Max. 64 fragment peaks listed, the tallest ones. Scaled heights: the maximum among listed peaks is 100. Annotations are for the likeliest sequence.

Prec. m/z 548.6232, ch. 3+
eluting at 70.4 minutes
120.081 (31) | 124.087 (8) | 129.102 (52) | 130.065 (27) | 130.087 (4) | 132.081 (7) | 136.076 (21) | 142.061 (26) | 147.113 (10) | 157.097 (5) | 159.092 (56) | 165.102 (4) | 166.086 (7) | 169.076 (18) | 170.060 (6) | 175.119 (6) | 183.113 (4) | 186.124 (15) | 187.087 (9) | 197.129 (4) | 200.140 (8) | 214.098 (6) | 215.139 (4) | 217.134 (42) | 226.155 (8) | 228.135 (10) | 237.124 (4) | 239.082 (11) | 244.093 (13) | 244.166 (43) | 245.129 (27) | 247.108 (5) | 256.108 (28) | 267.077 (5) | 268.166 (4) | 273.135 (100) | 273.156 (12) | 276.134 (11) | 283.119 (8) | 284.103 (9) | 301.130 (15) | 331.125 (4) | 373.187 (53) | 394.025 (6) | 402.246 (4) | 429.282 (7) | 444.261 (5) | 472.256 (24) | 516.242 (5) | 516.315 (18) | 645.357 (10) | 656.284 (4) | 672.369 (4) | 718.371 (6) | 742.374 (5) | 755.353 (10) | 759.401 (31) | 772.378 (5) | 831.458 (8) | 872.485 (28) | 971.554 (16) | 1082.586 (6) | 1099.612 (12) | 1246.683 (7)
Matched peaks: y1 (147.11) | y2 (244.17) | y4 (429.28) | y5 (516.32) | y6 (645.36) | y7 (759.40) | y8 (872.49) | y9 (971.55) | y10 (1099.61) | y11 (1246.68) | y12++ (672.37) | b2 (301.13) | b6 (772.38) | y1-H2O (129.10) | y1-NH3 (130.09) | y2-H2O (226.16) | y7-NH3 (742.37) | y10-NH3 (1082.59) | b2-H2O (283.12) | b2-NH3 (284.10) | b5-NH3 (656.28) | b6-NH3 (755.35) | a2 (273.14) | int. GK (186.12) | int. QV-CO (200.14) | int. PF-CO (217.13) | int. QV (228.14) | int. NE (244.09) | int. PF (245.13) | int. SGK (273.16) | int. FQ (276.13) | int. NES (331.13) | int. PFQ (373.19) | int. PFQV (472.26) | imm. F (120.08) | imm. W (159.09)
Suggested sequence: NWPFQVINESGKPK, near certain
Modified residues: none; Elemental formula: C76H114N20O21; Matched intensity: 74%; Bonds covered: 11 of 13; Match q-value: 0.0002; Neutral mass: 1642.848 Da; Residues whose order the peaks leave open: N1-W2, G11-K12

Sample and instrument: Digestion of the proteins employed trypsin. These spectra were measured on Q Exactive.